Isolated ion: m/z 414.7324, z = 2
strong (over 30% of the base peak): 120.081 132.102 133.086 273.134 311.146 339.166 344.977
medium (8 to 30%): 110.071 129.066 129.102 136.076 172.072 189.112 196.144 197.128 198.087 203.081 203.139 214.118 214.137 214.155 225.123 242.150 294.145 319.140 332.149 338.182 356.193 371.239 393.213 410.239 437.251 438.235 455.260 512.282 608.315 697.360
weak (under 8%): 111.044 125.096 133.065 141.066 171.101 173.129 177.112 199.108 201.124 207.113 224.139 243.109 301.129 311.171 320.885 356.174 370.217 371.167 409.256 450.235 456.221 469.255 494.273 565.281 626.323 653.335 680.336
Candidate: QINVGNAL [high, 99%]
Modifications: none
Calculated monoisotopic mass: 827.4501 Da
Error: +0.2 ppm
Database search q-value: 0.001
Source protein: Collagen alpha-3(VI) chain (COL6A3, P12111)
Protein's organism: Homo sapiens
Neutral mass: 827.450 Da
Residues whose order the peaks leave open: Q1-I2
Peaks accounted for: {"y1": 132.102, "y2": 203.139, "a2": 214.155, "b2-H2O": 224.139, "b2-NH3": 225.123, "b2": 242.150, "int GNA": 243.109, "b3-H2O": 338.182, "b3-NH3": 339.166, "b3": 356.193, "b4-H2O": 437.251, "b4-NH3": 438.235, "b4": 455.260, "b5-H2O": 494.273, "b5": 512.282, "b6-H2O": 608.315, "b6": 626.323, "b7-NH3": 680.336, "b7": 697.360}

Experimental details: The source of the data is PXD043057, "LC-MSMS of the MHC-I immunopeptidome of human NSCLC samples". Source organism: Homo sapiens. Recorded for this sample: material: lung tumor tissue; clinical group: non-small cell lung carcinoma; extract: MHC class I immunoprecipitation (W6/32), eluted peptides. Measurement was carried out with no protease digestion. Data were collected on orbitrap.